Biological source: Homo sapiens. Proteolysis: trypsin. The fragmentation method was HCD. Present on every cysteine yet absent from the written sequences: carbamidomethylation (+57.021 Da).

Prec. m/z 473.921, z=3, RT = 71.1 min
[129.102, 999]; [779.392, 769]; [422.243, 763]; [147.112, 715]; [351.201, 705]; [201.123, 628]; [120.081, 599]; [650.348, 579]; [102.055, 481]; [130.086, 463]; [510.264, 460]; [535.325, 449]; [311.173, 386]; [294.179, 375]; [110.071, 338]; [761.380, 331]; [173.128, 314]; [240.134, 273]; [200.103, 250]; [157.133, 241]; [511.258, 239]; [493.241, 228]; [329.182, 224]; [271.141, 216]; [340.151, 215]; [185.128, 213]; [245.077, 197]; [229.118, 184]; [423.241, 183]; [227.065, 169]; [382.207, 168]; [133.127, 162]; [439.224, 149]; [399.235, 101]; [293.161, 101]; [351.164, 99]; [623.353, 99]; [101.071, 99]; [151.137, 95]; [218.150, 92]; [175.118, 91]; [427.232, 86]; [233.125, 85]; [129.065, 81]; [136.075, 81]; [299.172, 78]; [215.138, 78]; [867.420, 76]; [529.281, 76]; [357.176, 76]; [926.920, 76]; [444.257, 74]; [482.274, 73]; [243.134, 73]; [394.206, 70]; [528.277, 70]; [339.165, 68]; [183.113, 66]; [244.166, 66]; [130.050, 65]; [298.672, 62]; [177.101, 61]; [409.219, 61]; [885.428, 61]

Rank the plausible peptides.
* EKAQALEDLAGFK, confident, 99%

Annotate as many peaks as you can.
147.11 -> y1; 294.18 -> y2; 351.20 -> y3; 422.24 -> y4; 535.33 -> y5; 650.35 -> y6; 779.39 -> y7; 329.18 -> b3; 528.28 -> b5; 885.43 -> b8; 129.10 -> y1-H2O; 130.09 -> y1-NH3; 761.38 -> y7-H2O; 240.13 -> b2-H2O; 311.17 -> b3-H2O; 439.22 -> b4-H2O; 510.26 -> b5-H2O; 623.35 -> b6-H2O; 867.42 -> b8-H2O; 102.06 -> a1; 129.07 -> int. AG; 157.13 -> int. AL-CO; 185.13 -> int. AL; 200.10 -> int. AQ; 201.12 -> int. DL-CO; 215.14 -> int. LE-CO; 227.07 -> int. ED-H2O; 229.12 -> int. DL; 243.13 -> int. LE; 245.08 -> int. ED; 271.14 -> int. AQA; 357.18 -> int. DLAG; 399.24 -> int. KAQA; 101.07 -> imm Q; 120.08 -> imm F

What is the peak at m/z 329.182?
The ion b3 accounts for m/z 329.182: the first 3 residues (EKA), charge 1+.

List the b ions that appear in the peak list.
b3, b5 and b8.